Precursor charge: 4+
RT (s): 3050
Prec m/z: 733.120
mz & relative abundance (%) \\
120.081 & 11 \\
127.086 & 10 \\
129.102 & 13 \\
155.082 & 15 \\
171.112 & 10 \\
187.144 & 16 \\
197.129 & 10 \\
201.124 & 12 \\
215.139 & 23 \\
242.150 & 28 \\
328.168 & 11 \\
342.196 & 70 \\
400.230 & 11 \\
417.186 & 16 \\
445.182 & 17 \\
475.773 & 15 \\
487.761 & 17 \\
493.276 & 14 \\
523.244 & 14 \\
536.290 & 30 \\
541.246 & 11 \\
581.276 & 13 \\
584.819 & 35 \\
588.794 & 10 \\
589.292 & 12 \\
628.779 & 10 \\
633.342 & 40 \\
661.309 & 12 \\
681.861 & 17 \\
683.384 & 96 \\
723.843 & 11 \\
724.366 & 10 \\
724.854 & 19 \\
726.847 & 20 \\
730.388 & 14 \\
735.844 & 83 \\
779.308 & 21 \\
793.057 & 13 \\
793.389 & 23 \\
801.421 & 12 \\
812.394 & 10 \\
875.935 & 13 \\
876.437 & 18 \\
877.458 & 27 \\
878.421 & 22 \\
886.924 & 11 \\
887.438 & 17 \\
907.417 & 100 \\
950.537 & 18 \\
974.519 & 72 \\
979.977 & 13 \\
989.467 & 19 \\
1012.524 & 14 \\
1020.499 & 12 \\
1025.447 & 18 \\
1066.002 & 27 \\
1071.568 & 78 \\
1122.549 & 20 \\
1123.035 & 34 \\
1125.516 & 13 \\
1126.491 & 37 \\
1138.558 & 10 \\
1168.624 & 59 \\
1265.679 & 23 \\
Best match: LTMSAGGFAAPGHSAGGPPPPPPPLGPHSNR
How sure: good
PTMs: none | Share of listed intensity explained: 41% | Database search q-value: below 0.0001
Ion assignments: 120.081 [F immonium] | 127.086 [int. PG-CO] | 155.082 [int. PG] | 171.112 [int. LG] | 187.144 [a2] | 197.129 [b2-H2O] | 215.139 [b2] | 328.168 [b3-H2O] | 487.761 [y9++] | 536.290 [y10++] | 584.819 [y11++] | 633.342 [y12++] | 681.861 [y13++] | 726.847 [b17-H2O++] | 730.388 [y14++] | 735.844 [b17++] | 877.458 [y8] | 974.519 [y9] | 1071.568 [y10] | 1168.624 [y11] | 1265.679 [y12]

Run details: Organism of origin: Mus musculus. Conditions of this sample: material: primary myoblasts; genotype: floxed control (Tnf flox); time: 2 days differentiation; extract: nuclear protein fraction. Proteins were digested with trypsin. The mass spectrometer used was Orbitrap Exploris 480, with HCD as the fragmentation method.